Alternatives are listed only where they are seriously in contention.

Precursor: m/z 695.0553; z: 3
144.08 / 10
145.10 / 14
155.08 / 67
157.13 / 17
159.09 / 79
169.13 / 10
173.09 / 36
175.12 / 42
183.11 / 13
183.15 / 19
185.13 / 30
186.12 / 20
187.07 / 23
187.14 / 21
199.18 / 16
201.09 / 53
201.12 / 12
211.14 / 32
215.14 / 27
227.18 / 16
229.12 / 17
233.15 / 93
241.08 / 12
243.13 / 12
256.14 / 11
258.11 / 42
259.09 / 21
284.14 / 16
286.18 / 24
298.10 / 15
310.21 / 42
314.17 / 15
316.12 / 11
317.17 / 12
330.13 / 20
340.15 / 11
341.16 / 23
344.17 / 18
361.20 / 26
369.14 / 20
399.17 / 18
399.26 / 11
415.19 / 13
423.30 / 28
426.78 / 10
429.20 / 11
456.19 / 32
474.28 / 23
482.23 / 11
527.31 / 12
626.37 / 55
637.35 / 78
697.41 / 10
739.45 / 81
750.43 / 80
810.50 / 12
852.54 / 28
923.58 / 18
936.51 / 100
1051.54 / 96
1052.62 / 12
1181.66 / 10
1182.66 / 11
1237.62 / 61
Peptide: MGKPLVIIAEEVEGEALATL (fairly confident, 90%)
Modified residues: none; Chemical formula: C93H159N21O30S; Calculated monoisotopic mass: 2082.1282 Da; Intensity explained: 32%; Backbone bonds with an ion: 9 of 19; Protein: Chaperonin GroEL (groEL, A0A0K2G9S5); Specificity: one end was not made by the enzyme; Order not fixed by the main ion series: M1-K3, P4-L5, V12-A18, T19-L20
Ion assignments: y(2)-H2O at 215.14 | y(2) at 233.15 | GEA internal at 258.11 | y(3)-H2O at 286.18 | EGE-H2O internal at 298.10 | PLV internal at 310.21 | IAE internal at 314.17 | EGE internal at 316.12 | b(3) at 317.17 | AEE internal at 330.13 | y(4)-H2O at 399.26 | PLVI internal at 423.30 | b(8)^2 at 426.78 | AEEV internal at 429.20 | b(5) at 527.31 | b(6) at 626.37 | b(7) at 739.45 | b(8) at 852.54 | b(9) at 923.58 | b(10) at 1052.62 | b(11) at 1181.66 | b(11) isotope at 1182.66

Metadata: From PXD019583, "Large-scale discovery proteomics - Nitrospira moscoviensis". Sample species: Nitrospira moscoviensis. Conditions of this sample: strain: M-1; genome: NZ_CP011801.1; material: cells; medium: NOB mineral salts medium with nitrite; setting: membrane bioreactor, steady state; extract: membrane protein fraction (DDM solubilised). The proteins underwent trypsin digestion. Analysis was carried out on Q Exactive.